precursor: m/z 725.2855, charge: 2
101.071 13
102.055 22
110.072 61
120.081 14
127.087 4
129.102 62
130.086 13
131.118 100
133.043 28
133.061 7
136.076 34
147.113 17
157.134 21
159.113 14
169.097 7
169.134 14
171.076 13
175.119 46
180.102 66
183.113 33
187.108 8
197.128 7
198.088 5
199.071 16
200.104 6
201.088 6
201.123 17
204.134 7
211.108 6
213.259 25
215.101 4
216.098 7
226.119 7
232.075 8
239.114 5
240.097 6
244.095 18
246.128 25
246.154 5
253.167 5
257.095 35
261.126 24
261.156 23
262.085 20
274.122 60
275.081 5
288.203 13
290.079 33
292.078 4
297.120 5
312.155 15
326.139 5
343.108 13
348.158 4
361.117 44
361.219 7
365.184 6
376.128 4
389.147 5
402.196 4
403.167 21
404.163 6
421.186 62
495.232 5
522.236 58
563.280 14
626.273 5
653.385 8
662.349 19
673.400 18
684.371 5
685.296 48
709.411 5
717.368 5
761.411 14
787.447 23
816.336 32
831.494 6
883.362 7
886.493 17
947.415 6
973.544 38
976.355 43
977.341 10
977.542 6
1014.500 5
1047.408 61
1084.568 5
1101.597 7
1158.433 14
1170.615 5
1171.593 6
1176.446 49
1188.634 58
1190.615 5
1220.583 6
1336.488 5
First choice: LC(+57.02)EAC(+57.02)MYTC(+57.02)GGK
Confidence: near certain
Mods: carbamidomethylation on C2, carbamidomethylation on C5 and carbamidomethylation on C9
Calculated monoisotopic mass: 1448.5557 Da
Mass error: +0.5 ppm
Explained intensity: 40%
Backbone bonds with an ion: 10 of 11
Organism: Dreissena polymorpha
Neutral mass: 1448.556 Da
Order not fixed by the main ion series: A4-C5
Identified fragments: immonium E at 102.055, y1-H2O+ at 129.102, y1-NH3+ at 130.086, immonium C(cam) at 133.043, immonium Y at 136.076, y1+ at 147.113, y2-NH3+ at 187.108, y2+ at 204.134, a2+ at 246.128, y3+ at 261.156, b2+ at 274.122, internal C(+57.02)GG at 275.081, internal C(+57.02)EA-H2O at 343.108, internal C(+57.02)EA at 361.117, internal TC(+57.02)GG at 376.128, b3+ at 403.167, y4-NH3+ at 404.163, y4+ at 421.186, y5+ at 522.236, y6+ at 685.296, y7+ at 816.336, y9+ at 1047.408, y10-H2O+ at 1158.433, y10+ at 1176.446, y11+ at 1336.488

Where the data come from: Sample species: Dreissena polymorpha. Proteolytic enzyme: trypsin. Source instrument: Q Exactive.